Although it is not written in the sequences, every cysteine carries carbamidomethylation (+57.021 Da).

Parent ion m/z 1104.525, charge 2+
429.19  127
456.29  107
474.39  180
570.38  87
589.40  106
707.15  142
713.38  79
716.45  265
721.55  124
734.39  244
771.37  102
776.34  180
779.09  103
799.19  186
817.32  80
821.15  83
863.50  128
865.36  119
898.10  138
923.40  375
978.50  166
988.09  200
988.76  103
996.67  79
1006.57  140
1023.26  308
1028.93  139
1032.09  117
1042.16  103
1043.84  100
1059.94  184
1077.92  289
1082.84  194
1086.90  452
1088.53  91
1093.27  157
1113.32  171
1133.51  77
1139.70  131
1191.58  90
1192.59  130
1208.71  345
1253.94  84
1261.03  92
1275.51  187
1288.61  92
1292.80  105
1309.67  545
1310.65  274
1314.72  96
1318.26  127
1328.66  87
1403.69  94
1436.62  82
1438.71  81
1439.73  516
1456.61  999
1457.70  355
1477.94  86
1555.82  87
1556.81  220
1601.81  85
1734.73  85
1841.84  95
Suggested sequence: unknown

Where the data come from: Material from Canis lupus familiaris was analysed. The sample: treatment: GST-galectin 8 pull-down; extract: apical biotinylation and two-step affinity purification. Enzyme: trypsin. Spectra were recorded on LTQ Orbitrap Elite using CID fragmentation. Fragment tolerance: 0.5 m/z.